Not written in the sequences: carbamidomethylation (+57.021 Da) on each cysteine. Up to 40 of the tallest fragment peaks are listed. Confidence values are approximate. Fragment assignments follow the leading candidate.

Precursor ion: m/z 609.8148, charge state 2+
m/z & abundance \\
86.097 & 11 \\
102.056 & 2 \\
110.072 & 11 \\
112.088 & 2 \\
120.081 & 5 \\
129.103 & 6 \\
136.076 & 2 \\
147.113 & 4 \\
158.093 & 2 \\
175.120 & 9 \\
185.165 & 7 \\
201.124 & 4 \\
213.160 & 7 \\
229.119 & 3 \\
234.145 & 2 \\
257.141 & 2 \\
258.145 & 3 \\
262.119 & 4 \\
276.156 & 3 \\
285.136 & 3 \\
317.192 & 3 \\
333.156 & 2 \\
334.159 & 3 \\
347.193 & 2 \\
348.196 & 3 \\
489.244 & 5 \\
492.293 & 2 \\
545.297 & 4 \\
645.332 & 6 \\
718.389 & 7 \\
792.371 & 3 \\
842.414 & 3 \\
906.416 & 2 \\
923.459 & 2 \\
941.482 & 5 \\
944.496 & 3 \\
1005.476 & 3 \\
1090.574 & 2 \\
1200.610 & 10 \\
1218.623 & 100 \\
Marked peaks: 86.10 is imm. L/I, 102.06 is a1, 112.09 is imm. R-NH3, 120.08 is imm. F, 158.09 is y1-NH3, 175.12 is y1, 492.29 is y4, 545.30 is y9²⁺, 718.39 is y6, 944.50 is y8-NH3, 1218.62 is precursor
Putative IDs: {"EQSRPELGFR": 0.90}
Mods: none; Chemical formula: C52H83N17O17; Monoisotopic mass: 1217.6153 Da; Share of listed intensity explained: 56%; Backbone bonds with an ion: 4 of 9; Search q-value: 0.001; Organism: Streptomyces rimosus; Observed mass: 1217.615 Da; Residues the ladder does not order: Q2-R4, P5-E6, L7-F9

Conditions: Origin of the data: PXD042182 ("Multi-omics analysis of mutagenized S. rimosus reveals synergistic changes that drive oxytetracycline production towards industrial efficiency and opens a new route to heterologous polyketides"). Material from Streptomyces rimosus subsp. rimosus was analysed. Experimental condition: material: cells. Digestion: trypsin. Instrument for these spectra: Q Exactive HF. The peak lists were processed by MaxQuant, which moves fragments of known charge to their 1+ m/z.